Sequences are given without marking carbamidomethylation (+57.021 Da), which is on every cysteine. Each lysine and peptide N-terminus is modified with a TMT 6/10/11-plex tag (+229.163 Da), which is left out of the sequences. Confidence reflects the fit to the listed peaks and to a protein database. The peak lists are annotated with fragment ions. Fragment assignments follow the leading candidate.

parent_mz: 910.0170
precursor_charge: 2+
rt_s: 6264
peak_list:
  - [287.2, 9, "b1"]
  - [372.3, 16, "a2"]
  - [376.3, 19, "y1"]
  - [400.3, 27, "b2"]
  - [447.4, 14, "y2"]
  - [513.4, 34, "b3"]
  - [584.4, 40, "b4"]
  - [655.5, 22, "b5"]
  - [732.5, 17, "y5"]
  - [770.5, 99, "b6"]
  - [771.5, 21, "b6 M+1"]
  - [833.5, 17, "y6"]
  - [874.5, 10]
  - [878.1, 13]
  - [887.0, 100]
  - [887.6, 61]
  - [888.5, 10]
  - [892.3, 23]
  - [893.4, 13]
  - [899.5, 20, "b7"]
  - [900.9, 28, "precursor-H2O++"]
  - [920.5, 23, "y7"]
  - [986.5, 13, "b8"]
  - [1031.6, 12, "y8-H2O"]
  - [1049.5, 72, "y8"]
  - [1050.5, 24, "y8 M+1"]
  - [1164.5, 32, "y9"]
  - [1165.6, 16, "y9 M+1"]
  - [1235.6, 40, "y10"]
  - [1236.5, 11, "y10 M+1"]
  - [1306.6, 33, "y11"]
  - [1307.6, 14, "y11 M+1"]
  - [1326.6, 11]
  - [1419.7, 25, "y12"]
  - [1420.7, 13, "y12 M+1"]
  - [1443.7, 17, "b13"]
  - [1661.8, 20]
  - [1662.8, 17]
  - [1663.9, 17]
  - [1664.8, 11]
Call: GILAADESTGS(fo)IAK - 85% or none of these - 15%
Modified residues: formylation on S11
Formula: C73[13C]8H137N17[15N]2O27
Calculated monoisotopic mass: 1818.0140 Da
Explained intensity: 70%
Backbone bonds with an ion: 11 of 13
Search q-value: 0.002
From protein: Fructose-bisphosphate aldolase A (ALDOA, P04075)
Neutral mass: 1818.019 Da
Residues whose order the peaks leave open: G10-I12

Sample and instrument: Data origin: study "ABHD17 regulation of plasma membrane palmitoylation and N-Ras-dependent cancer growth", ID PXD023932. Species of origin: Homo sapiens. The sample: strain: OCI-AML3; material: cells. Protein cleavage by trypsin. The method of fragmentation was CID. Fragment tolerance: 0.5 m/z.